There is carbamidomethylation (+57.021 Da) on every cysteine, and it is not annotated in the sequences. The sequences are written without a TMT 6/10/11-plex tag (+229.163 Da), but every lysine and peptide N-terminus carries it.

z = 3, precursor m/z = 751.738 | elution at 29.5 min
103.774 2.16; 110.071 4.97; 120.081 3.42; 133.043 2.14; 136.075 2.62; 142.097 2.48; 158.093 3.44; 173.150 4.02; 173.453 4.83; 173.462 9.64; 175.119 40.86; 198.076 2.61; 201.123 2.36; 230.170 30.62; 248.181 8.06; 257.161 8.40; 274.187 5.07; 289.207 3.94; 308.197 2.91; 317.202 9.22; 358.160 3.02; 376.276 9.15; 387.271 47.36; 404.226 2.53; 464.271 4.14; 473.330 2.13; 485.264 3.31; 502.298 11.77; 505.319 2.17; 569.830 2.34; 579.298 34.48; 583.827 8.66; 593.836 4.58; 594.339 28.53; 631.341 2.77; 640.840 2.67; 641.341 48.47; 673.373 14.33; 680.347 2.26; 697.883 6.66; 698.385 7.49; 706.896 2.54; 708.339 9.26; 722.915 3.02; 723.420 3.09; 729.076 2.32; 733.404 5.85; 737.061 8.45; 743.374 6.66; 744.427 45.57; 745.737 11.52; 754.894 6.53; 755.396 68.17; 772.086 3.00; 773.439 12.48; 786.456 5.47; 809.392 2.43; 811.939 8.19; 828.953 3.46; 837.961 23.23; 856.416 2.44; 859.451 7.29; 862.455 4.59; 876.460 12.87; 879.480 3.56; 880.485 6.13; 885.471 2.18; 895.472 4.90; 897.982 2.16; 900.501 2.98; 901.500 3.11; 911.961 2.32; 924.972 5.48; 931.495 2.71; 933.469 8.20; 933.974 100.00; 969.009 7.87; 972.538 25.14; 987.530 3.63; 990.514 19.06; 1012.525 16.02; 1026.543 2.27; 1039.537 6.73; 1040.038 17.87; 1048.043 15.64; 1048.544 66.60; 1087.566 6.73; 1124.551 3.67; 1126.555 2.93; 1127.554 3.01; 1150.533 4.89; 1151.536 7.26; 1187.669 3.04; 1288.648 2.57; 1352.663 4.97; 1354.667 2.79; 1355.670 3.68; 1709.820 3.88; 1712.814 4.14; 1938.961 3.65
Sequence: SFDETKDLDLEDIVR (99%)
Intensity explained: 63%; Bond coverage: 14 of 14; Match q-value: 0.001; From protein: Atrial natriuretic peptide receptor 3 (NPR3, P17342); Protein's organism: Homo sapiens; Cleavage: one end was not made by the enzyme
Peak labels: {"120.081": "imm. F", "158.093": "y1-NH3", "175.119": "y1", "230.170": "tag ion", "257.161": "y2-NH3", "274.187": "y2", "289.207": "a1", "317.202": "b1", "358.160": "internal DLE", "387.271": "y3", "464.271": "b2", "502.298": "y4", "579.298": "b3", "583.827": "b6++", "631.341": "y5", "641.341": "b7++", "680.347": "a4", "697.883": "b8++", "698.385": "b8++ iso1", "708.339": "b4", "722.915": "y10++", "723.420": "y10++ iso1", "744.427": "y6", "745.737": "parent-H2O+++", "755.396": "b9++", "773.439": "y11++", "809.392": "b5", "811.939": "b10++", "828.953": "y12-H2O++", "837.961": "y12++", "859.451": "y7", "876.460": "b11++", "895.472": "y13++", "924.972": "b12-H2O++", "933.974": "b12++", "969.009": "y14++", "972.538": "y8", "990.514": "b13++", "1087.566": "y9"}

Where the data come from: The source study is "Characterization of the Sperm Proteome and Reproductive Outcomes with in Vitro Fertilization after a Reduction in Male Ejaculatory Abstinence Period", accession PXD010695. In terms of species, the sample is from Homo sapiens. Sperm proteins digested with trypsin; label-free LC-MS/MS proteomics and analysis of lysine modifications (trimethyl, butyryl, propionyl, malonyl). Recorded for this sample: material: sperm from semen; clinical group: normal. The proteins were cleaved with trypsin. Instrument: Orbitrap Fusion, HCD.